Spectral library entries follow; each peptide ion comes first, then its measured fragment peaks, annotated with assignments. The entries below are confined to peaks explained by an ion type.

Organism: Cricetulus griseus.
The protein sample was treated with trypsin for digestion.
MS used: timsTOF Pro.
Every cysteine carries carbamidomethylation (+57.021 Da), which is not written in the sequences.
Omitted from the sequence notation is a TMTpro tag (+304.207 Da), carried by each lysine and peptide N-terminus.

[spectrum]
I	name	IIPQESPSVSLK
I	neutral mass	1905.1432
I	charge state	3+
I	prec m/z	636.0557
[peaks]
390.306 | 132 a(1)
418.300 | 490 b(1)
451.319 | 252 y(1)
503.387 | 60 a(2)
531.381 | 1000 b(2)
564.407 | 163 y(2)
651.435 | 487 y(3)
750.501 | 101 y(4)
756.490 | 173 b(4)
837.532 | 82 y(5)
885.535 | 90 b(5)
934.590 | 171 y(6)
972.572 | 63 b(6)
Certainty: very high, 99%

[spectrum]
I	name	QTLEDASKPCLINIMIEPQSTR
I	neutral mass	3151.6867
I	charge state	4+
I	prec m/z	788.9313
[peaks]
158.093 | 168 y(1)-NH3
175.118 | 166 y(1)
534.318 | 164 b(2)
588.306 | 366 y(5)
647.404 | 157 b(3)
717.352 | 237 y(6)
830.434 | 355 y(7)
891.475 | 146 b(5)
961.474 | 433 y(8)
1074.557 | 85 y(9)
1188.606 | 131 y(10)
1453.844 | 138 a(8)
1463.818 | 166 b(8)-H2O
1481.842 | 1000 b(8)
1738.922 | 177 b(10)
1824.024 | 92 a(11)
1852.000 | 104 b(11)
Certainty: very high, 99%